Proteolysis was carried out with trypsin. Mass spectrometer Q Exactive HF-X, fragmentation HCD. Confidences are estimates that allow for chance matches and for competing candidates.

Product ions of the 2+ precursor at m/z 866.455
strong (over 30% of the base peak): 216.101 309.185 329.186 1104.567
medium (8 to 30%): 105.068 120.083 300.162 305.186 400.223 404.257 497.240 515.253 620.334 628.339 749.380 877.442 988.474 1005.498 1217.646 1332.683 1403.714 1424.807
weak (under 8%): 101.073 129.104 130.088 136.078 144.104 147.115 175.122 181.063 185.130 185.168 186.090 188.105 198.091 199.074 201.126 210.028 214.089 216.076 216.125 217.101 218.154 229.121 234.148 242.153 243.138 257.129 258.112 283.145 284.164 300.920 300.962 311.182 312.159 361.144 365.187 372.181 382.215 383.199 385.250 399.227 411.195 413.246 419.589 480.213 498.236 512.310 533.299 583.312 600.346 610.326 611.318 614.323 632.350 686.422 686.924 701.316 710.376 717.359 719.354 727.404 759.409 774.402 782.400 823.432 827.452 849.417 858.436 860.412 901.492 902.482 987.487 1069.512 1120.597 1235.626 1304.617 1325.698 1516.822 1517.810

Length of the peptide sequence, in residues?
16 residues long.

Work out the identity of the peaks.
147.115: y1
218.154: y2
305.186: y3
404.257: y4
533.299: y5
620.334: y6
749.380: y7
877.442: y8
1005.498: y9
1104.567: y10
1217.646: y11
1332.683: y12
1403.714: y13
216.101: b2
329.186: b3
400.223: b4
515.253: b5
628.339: b6
727.404: b7
129.104: y1-H2O
130.088: y1-NH3
201.126: y2-NH3
860.412: y8-NH3
987.487: y9-H2O
988.474: y9-NH3
198.091: b2-H2O
199.074: b2-NH3
312.159: b3-NH3
382.215: b4-H2O
383.199: b4-NH3
497.240: b5-H2O
610.326: b6-H2O
611.318: b6-NH3
710.376: b7-NH3
188.105: a2
600.346: a6
185.130: int LA
229.121: int DI
242.153: int QL
257.129: int QQ
258.112: int QE
300.162: int LAD
399.227: int ADIV
413.246: int LADI
101.073: immonium Q

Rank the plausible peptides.
SQLADIVQQESEVSAK - firm, 99%

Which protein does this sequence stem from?
NlpC/P60 domain-containing protein (CNY62_07085, A0A291BYC1, Brochothrix thermosphacta), residues 55 to 70; it is shared, with other genes numbering 1.

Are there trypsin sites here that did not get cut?
No, none.

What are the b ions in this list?
b2, b3, b4, b5, b6 and b7.